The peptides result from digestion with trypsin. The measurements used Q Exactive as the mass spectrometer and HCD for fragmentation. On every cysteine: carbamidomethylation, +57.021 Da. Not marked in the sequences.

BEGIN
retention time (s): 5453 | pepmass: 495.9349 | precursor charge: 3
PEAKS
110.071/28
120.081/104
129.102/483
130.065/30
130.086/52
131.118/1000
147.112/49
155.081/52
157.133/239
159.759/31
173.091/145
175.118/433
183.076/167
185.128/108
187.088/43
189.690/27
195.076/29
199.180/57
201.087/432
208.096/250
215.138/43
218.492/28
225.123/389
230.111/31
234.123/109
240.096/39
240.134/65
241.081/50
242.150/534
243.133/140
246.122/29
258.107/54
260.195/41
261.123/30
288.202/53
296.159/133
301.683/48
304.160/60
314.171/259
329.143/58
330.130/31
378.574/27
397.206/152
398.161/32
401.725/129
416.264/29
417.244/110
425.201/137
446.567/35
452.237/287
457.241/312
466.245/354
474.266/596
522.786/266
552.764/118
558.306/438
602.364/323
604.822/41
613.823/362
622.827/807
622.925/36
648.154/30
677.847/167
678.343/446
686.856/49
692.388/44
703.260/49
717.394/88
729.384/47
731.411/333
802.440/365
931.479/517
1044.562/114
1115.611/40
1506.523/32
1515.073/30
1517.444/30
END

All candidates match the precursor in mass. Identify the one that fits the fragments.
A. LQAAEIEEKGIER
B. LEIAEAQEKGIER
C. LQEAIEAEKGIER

Answer: C, LQEAIEAEKGIER. Count the b and y ions that match: 10 for A, 9 for B and 18 for C.

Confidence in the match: 99%
Peak assignments: 175.12 = y1, 304.16 = y2, 417.24 = y3, 474.27 = y4, 602.36 = y5, 301.68 = y5^2+, 731.41 = y6, 802.44 = y7, 401.73 = y7^2+, 931.48 = y8, 466.25 = y8^2+, 1044.56 = y9, 522.79 = y9^2+, 1115.61 = y10, 558.31 = y10^2+, 622.83 = y11^2+, 686.86 = y12^2+, 242.15 = b2, 457.24 = y4-17, 613.82 = y11-18^2+, 677.85 = y12-18^2+, 678.34 = y12-17^2+, 225.12 = b2-17, 425.20 = b4-17, 157.13 = internal AI-28, 173.09 = internal EA-28, 183.08 = internal EA-18, 185.13 = internal AI, 201.09 = internal EA, 215.14 = internal IE-28, 230.11 = internal QE-28, 240.10 = internal QE-18, 243.13 = internal IE, 258.11 = internal QE, 296.16 = internal EAI-18, 314.17 = internal EAI, 329.14 = internal QEA, 330.13 = internal EAE